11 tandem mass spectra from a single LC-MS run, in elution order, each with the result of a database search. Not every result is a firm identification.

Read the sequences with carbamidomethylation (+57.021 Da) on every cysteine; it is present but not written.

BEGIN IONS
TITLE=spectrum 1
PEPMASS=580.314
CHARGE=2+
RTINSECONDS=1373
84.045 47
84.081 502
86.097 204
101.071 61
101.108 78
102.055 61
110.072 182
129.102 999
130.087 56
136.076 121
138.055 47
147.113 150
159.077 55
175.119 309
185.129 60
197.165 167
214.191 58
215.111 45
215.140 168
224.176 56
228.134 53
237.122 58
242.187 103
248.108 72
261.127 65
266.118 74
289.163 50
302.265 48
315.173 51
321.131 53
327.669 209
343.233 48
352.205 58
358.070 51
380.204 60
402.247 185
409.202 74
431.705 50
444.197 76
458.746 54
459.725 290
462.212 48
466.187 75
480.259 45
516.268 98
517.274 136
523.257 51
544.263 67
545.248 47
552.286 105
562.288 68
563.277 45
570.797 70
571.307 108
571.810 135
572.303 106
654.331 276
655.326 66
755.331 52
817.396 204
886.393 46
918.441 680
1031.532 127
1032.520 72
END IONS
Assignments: y7 = 918.441, Imm-K-17 = 84.081, y1 = 175.119, y7^2 = 459.725, y5 = 654.331, y5^2 = 327.669, Imm-L/I = 86.097, y6 = 817.396, y3 = 402.247, Imm-H = 110.072, internal-IT = 215.140, y4 = 517.274, parent-18^2 13C = 571.810, y8 = 1031.532, Imm-Y = 136.076, parent-18^2 = 571.307, b2 = 242.187, y8^2 = 516.268, a1 = 101.108, y6^2 = 409.202, a2 = 214.191, b2-18 = 224.176, internal-IN = 228.134, y2 = 289.163, b3 = 343.233
Matches:
1. KITYHDINR - near certain
Organism: Ectocarpus siliculosus; Order taken from the database: none

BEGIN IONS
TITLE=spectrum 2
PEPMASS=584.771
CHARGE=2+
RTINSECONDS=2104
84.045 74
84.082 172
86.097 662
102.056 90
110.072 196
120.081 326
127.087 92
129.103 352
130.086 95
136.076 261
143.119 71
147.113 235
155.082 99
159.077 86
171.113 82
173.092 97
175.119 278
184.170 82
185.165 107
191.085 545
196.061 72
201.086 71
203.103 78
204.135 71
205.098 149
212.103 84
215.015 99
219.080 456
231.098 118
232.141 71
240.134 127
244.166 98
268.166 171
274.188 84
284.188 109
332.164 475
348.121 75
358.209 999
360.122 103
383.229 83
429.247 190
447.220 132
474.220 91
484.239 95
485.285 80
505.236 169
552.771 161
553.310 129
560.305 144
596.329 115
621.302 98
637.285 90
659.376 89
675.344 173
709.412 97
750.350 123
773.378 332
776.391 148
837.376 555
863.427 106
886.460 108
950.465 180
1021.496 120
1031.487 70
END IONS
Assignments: Imm-L/I = 86.097, y7 = 837.376, a2 = 191.085, b3 = 332.164, b2 = 219.080, y7-64 = 773.378, y1 = 175.119, y8 = 950.465, b3-64 = 268.166, parent-64^2 = 552.771, y6 = 750.350, y9 = 1021.496, y8-64 = 886.460, b2-64 = 155.082, y5 = 621.302, b5-64 = 484.239, Imm-E = 102.056, Imm-E-18 = 84.045, y2 = 232.141
Matches:
1. M(ox)AISEEM(ox)LGR - near certain
Organism: Ectocarpus siliculosus; Order taken from the database: E6-L8

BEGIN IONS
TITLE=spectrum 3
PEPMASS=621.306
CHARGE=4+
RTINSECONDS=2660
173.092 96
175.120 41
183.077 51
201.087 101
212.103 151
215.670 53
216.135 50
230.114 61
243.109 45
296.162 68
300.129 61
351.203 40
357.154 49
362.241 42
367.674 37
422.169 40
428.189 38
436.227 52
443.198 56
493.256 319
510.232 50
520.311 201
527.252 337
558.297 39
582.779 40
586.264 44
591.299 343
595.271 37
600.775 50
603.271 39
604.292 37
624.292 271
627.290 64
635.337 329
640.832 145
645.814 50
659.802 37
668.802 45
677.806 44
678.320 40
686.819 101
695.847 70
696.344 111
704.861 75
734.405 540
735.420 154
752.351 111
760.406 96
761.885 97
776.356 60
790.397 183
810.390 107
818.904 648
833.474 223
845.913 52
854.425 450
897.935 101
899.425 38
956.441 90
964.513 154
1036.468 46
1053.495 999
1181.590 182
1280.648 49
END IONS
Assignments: y7 = 734.405, y6 = 635.337, y8 = 833.474, y5 = 520.311, y12^2 = 640.832, b2 = 201.087, a2 = 173.092, b3-18 = 296.162, b4-18 = 443.198, b2-18 = 183.077, y12 = 1280.648, y3 = 362.241, b8 = 899.425
Matches:
1. EALM(ox)TTVHAMTATQM(ox)VVDGTSKK - toss-up
2. EALM(ox)TTVHAM(ox)TATQMVVDGTSKK - toss-up
Organism: Ectocarpus siliculosus

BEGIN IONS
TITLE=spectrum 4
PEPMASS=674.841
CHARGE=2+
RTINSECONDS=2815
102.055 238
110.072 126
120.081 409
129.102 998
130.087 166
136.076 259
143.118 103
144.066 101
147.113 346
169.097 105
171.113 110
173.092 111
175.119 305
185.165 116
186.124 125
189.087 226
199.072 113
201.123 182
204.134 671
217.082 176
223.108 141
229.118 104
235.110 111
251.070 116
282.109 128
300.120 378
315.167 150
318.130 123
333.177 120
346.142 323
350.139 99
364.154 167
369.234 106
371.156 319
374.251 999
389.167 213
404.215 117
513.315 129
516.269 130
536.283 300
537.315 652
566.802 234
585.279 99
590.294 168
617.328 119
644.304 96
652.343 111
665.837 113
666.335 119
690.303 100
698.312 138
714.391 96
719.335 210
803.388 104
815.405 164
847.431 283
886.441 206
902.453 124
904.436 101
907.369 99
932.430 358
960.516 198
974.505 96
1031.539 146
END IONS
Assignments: y1-18 = 129.102, y2 = 204.134, b3-18 = 300.120, y1 = 147.113, b4-18 = 371.156, y7 = 847.431, Imm-E = 102.055, y10^2 = 566.802, a2 = 189.087, b4 = 389.167, y6 = 719.335, y8 = 960.516, b2 = 217.082, y5 = 590.294, y1-17 = 130.087, y3-18 = 315.167, y2-18 = 186.124, b3 = 318.130, y3 = 333.177, parent-18^2 13C = 666.335, y11^2 = 617.328, y4 = 404.215, b2-18 = 199.072, parent-18^2 = 665.837
Matches:
1. DTTALKEWAEGK - near certain
Organism: Ectocarpus siliculosus; Order taken from the database: none

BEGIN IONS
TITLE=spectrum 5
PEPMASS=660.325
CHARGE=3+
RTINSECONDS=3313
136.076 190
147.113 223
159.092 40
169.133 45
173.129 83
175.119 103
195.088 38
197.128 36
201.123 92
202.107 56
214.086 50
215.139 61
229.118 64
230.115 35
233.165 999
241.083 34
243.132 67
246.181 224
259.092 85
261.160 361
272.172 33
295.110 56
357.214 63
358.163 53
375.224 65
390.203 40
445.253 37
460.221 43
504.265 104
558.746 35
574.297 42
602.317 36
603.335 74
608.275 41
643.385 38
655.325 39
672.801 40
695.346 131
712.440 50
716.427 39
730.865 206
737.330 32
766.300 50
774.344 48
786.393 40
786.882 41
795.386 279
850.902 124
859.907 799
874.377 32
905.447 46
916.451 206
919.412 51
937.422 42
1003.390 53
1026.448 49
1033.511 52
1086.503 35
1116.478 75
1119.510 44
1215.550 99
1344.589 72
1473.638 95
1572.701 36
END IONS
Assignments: a2 = 233.165, y15^2 = 859.907, b2 = 261.160, y14^2 = 795.386, y2 = 246.181, y1 = 147.113, y13^2 = 730.865, y16^2 = 916.451, y12^2 = 695.346, y15-18^2 = 850.902, y4 = 504.265, internal-VE-28 = 201.123, internal-EE = 259.092, y5 = 603.335, internal-LE = 243.132, y3 = 375.224, internal-VE = 229.118, y3-18 = 357.214, internal-LE-28 = 215.139, internal-VEE = 358.163, b3 = 390.203, y10^2 = 602.317, b10-18^2 = 558.746, internal-EE-18 = 241.083
Matches:
1. FLEEAGERDSEIVEEVK - near certain
Organism: Ectocarpus siliculosus; Order taken from the database: G6-E7, R8-I12

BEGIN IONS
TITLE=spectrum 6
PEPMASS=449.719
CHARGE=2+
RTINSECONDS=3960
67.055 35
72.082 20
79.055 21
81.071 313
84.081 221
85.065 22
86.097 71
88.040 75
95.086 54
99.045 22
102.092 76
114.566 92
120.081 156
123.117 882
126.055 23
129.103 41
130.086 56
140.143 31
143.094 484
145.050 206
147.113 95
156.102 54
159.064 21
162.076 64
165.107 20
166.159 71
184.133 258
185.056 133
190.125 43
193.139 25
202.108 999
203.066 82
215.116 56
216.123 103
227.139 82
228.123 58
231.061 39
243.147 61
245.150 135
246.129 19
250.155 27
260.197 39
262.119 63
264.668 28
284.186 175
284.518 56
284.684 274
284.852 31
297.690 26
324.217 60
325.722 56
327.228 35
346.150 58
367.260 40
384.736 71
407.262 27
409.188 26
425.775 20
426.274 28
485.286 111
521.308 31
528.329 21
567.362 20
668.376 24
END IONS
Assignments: Imm-K-17 = 84.081, Imm-F = 120.081, y1 = 147.113, a2 = 203.066, a1 = 88.040, Imm-L/I = 86.097, y1-17 = 130.086, y1-18 = 129.103, y2 = 260.197, b2 = 231.061, y4 = 521.308, y3 = 407.262, y5 = 668.376
Matches:
1. DDFNFLK - very likely
Organism: Ectocarpus siliculosus; Order taken from the database: none

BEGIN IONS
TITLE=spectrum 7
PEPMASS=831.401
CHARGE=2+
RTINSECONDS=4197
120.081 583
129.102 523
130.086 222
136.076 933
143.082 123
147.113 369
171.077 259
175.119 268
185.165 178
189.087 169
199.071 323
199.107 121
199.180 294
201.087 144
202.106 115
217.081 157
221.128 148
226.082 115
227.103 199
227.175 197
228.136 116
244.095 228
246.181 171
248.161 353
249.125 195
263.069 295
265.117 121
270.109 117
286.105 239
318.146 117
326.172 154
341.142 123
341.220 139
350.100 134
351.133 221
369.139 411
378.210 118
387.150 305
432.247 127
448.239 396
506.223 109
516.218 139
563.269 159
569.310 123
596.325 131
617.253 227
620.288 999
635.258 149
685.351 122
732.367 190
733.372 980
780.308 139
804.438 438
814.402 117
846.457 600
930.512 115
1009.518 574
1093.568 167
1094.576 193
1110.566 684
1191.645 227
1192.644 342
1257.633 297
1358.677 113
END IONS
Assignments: y6 = 620.288, y7 = 733.372, Imm-Y = 136.076, y10 = 1110.566, y8 = 846.457, Imm-F = 120.081, y9 = 1009.518, y1-18 = 129.102, y4 = 448.239, y1 = 147.113, y2 = 248.161, b2-18 = 199.071, b4-18 = 387.150, y11 = 1257.633, internal-IL-28 = 199.180, b3-18 = 286.105, internal-GDA = 244.095, y1-17 = 130.086, internal-IL = 227.175, internal-TF = 249.125, a2 = 189.087, y5 = 563.269, b2 = 217.081, internal-TF-28 = 221.128, internal-AE = 201.087, internal-TY = 265.117, y12 = 1358.677
Matches:
1. ESSTFTYILGDAETK - near certain
Organism: Ectocarpus siliculosus; Order taken from the database: E1-S2, A12-E13

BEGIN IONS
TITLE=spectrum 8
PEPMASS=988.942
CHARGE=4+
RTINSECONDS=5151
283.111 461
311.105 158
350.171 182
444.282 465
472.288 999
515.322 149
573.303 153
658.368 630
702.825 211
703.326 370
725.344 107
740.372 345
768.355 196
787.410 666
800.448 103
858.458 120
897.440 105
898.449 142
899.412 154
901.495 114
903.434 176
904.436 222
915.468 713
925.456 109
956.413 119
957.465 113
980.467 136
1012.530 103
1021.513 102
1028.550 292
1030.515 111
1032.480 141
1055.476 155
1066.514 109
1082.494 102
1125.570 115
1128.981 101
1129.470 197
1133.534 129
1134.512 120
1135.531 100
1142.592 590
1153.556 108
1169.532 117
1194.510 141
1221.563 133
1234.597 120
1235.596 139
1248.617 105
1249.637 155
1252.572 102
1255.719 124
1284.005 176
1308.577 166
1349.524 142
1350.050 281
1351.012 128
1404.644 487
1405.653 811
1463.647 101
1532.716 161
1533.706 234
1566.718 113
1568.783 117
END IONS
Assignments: y4 = 472.288, y7 = 915.468, y6 = 787.410, y5 = 658.368, y9 = 1142.592, a2 = 283.111, y8 = 1028.550, b22^2 = 1284.005, b2 = 311.105, y7-17 = 898.449, b23^2 = 1349.524, y9-17 = 1125.570
Matches:
1. M(ox)YPLGFKEWGDDM(ox)KFDASDEDGMINLQEWPTVR - toss-up
2. M(ox)YPLGFKEWGDDMKFDASDEDGM(ox)INLQEWPTVR - long shot
3. MYPLGFKEWGDDM(ox)KFDASDEDGM(ox)INLQEWPTVR - long shot
Organism: Ectocarpus siliculosus

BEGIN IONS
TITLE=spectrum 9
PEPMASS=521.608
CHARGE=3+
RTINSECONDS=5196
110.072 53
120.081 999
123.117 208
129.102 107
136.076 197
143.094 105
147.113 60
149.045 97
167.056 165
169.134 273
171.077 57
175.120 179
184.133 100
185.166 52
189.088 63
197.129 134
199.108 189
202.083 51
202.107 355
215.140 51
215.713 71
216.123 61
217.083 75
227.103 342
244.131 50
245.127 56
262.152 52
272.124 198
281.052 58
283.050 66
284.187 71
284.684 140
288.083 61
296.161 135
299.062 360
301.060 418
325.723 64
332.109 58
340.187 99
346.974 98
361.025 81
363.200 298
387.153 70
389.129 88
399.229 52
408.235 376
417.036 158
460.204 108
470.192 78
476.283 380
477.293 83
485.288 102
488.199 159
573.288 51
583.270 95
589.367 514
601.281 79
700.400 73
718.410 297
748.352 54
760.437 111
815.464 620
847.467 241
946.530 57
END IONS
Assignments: Imm-F = 120.081, y7 = 815.464, y5 = 589.367, y4 = 476.283, y7^2 = 408.235, internal-PE = 227.103, y3 = 363.200, y6 = 718.410, internal-DGV = 272.124, internal-PE-28 = 199.108, y1 = 175.120, b5 = 488.199, internal-LT-18 = 197.129, a5 = 460.204, internal-PEL = 340.187, b6-18 = 583.270, b4 = 389.129, b6 = 601.281, b5-18 = 470.192, b2 = 217.083, y6-18 = 700.400, internal-DDGV = 387.153, a2 = 189.088, internal-DDG = 288.083, b3 = 332.109, y2-17 = 245.127, b7 = 748.352, y2 = 262.152, y7-18^2 = 399.229, internal-LT = 215.140, a6 = 573.288
Matches:
1. TDDGVLFPELLTSR - near certain
Organism: Ectocarpus siliculosus; Order taken from the database: T1-D2

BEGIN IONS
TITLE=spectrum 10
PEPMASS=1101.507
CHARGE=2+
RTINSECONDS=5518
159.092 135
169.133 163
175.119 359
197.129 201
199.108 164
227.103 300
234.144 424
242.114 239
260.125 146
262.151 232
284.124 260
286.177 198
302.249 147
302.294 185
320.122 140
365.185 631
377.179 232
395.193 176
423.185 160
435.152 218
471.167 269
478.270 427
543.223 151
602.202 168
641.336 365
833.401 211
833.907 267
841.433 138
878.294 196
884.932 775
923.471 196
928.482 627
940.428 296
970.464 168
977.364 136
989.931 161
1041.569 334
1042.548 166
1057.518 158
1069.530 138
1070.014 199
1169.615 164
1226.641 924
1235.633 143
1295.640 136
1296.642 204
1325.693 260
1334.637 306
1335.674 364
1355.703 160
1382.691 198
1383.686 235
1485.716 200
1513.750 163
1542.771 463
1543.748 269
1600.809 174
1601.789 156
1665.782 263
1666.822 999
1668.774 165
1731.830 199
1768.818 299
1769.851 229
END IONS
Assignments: y2 = 234.144, b4 = 471.167, y16 = 1731.830, y8 = 923.471, y15 = 1600.809, b5 = 602.202, y18^2 = 970.464, y14 = 1513.750, y12 = 1235.633
Matches:
1. DM(ox)HAMSMFGAALFALQTESK - very likely
Organism: Ectocarpus siliculosus; Order taken from the database: D1-M2, H3-A4, M7-F8, G9-L12, F13-E18, S19-K20

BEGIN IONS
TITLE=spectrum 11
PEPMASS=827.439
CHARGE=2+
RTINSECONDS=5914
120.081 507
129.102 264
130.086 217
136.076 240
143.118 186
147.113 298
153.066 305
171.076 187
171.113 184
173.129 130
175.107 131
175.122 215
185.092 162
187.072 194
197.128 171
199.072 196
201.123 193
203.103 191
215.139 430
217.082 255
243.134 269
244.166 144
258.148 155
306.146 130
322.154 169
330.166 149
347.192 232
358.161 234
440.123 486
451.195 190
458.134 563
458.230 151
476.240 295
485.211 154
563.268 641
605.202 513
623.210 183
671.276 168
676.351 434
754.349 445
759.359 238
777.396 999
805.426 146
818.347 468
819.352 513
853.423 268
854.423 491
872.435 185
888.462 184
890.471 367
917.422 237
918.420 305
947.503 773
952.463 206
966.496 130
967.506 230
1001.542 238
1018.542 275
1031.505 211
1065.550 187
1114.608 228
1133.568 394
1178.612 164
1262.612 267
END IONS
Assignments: Imm-F = 120.081, y8-64 = 1001.542, y1 = 175.122, y7 = 952.463, y3 = 451.195, y8 = 1065.550, a2 = 143.118, y7-64 = 888.462, b2 = 171.113, y2 = 322.154, y9 = 1178.612, y6 = 805.426, a3 = 244.166
Matches:
1. GLTGFLLM(ox)QLLEM(ox)R - very likely
Organism: Ectocarpus siliculosus; Order taken from the database: G1-L2, T3-F5, Q9-L11

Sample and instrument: Derived from Ectocarpus siliculosus. Sample conditions: strain: Ec32; material: histones from isolated nuclei; extract: acid-extracted histones, SDS-PAGE gel band, protease digest. Protein cleavage by trypsin. Fragmentation was carried out by HCD, with Q Exactive HF-X as the instrument.